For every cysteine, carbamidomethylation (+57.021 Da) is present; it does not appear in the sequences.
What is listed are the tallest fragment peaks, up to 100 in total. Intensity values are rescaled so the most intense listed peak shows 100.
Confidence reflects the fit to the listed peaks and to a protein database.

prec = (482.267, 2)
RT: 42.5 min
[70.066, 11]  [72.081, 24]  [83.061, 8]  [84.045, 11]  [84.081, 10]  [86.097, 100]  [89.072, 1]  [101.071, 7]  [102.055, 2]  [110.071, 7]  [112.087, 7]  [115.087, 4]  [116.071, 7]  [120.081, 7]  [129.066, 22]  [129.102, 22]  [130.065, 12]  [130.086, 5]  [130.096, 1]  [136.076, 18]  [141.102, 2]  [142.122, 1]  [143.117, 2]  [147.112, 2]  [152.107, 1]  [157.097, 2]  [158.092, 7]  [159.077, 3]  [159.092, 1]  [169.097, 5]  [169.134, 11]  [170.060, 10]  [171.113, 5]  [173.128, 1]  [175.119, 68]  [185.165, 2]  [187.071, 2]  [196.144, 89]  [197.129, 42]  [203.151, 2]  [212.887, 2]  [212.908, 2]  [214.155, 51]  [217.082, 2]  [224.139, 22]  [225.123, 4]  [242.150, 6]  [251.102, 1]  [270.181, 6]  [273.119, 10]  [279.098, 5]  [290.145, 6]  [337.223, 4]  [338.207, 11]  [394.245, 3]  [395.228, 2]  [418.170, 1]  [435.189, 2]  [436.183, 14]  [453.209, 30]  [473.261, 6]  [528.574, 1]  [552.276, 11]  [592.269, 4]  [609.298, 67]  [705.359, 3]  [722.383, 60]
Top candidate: QILGVYDR
Match probability: 99%
Chemical formula: C43H70N12O13
Monoisotopic mass: 962.5185 Da
Cleavages seen: 6 of 7
Precursor neutral mass: 962.519 Da
Residues whose order the peaks leave open: Q1-I2
Annotated peaks: imm V (72.081); imm Q-NH3 (84.045); imm L/I (86.097); a1 (101.071); imm R-NH3 (112.087); internal GV-CO (129.102); imm Y (136.076); internal LG-CO (143.117); internal GV (157.097); y1-NH3 (158.092); internal LG (171.113); y1 (175.119); a2 (214.155); b2-H2O (224.139); b2-NH3 (225.123); b2 (242.150); internal YD-CO (251.102); internal LGV (270.181); y2-NH3 (273.119); internal YD (279.098); y2 (290.145); b3-H2O (337.223); b3-NH3 (338.207); b4-H2O (394.245); b4-NH3 (395.228); internal GVYD (435.189); y3-NH3 (436.183); y3 (453.209); precursor-H2O++ (473.261); y4 (552.276); y5-NH3 (592.269); y5 (609.298); y6-NH3 (705.359); y6 (722.383)

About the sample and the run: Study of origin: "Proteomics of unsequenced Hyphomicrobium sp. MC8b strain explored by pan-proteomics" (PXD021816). Sampled organism(s): Hyphomicrobium sp. MC8b. The sample: strain: MC8b; material: cells; medium: mineral minimal medium; time: exponential phase; genome: PRJEB40967. Digestion: trypsin. Mass spectrometer used: Q Exactive HF.